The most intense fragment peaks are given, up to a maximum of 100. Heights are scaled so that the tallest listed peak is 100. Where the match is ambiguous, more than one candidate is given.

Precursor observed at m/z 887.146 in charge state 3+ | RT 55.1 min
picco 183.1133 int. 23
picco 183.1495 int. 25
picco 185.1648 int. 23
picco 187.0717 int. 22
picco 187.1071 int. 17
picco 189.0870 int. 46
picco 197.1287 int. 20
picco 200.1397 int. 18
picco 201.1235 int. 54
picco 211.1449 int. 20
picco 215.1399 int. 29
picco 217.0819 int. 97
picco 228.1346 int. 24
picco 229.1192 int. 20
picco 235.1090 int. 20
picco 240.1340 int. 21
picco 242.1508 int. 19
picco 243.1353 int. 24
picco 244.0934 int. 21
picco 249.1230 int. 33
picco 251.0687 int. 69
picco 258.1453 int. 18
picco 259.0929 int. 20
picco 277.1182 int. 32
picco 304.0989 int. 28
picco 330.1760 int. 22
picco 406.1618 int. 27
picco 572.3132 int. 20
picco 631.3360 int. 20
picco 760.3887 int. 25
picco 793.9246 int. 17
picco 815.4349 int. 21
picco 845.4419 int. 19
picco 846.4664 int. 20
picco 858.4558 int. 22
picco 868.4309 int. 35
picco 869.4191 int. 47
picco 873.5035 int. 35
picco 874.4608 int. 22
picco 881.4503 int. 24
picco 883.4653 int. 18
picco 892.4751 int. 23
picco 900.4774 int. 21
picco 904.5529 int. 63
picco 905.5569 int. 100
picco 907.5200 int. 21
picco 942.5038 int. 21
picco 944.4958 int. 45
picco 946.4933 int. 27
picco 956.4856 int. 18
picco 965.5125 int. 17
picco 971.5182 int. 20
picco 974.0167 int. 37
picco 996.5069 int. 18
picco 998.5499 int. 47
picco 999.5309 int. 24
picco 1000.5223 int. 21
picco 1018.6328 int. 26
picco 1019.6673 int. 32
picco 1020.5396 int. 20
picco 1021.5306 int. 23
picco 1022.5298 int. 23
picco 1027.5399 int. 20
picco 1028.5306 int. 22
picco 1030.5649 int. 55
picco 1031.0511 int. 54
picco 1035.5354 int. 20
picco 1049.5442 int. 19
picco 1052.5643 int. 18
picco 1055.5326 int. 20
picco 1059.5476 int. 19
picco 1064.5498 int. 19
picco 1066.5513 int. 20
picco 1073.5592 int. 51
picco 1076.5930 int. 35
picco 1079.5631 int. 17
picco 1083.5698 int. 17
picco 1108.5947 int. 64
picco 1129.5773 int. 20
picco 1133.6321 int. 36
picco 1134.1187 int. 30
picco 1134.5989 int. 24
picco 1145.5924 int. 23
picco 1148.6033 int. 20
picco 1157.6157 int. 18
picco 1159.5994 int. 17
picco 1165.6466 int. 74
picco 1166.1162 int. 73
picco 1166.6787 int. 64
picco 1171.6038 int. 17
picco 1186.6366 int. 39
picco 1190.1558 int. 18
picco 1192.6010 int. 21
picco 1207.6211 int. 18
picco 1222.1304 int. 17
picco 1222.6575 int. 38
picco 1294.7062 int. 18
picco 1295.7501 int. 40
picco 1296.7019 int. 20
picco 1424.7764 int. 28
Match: SELNGVIM[+15.9949]TLRDKIEALENELQK
Assignment confidence: very likely, 90%
Could also be: nothing close
PTMs: oxidation on M8; Bond coverage: 9 of 22; From protein: Uncharacterized protein (pdam_00001018, A0A3M6T619); Location: 2203-2225; Precursor neutral mass: 2658.416 Da; Stretches of unproven order: S1-E2, L3-N4, G5-V6, M8-K13, A16-L17, N19-K23
Fragment assignments:
* 217.0819 = b2
* 1108.5947 = y19²⁺
* 1030.5649 = y17²⁺
* 1073.5592 = y9
* 189.0870 = a2
* 944.4958 = y8
* 1186.6366 = y10
* 974.0167 = y16²⁺
* 760.3887 = y6
* 881.4503 = prec-NH3³⁺
* 858.4558 = b15²⁺
* 1296.7019 = y11-H2O
* 631.3360 = y5
* 1055.5326 = y9-H2O
* 258.1453 = y2-NH3
* 793.9246 = b14²⁺
* 965.5125 = y16-NH3²⁺

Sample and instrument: The biological source of the sample is Pocillopora acuta. Sample details: material: whole larvae (pool of 10); time: planula larva. Proteins were proteolysed with trypsin. The measurements used Q Exactive HF as the mass spectrometer and HCD for fragmentation.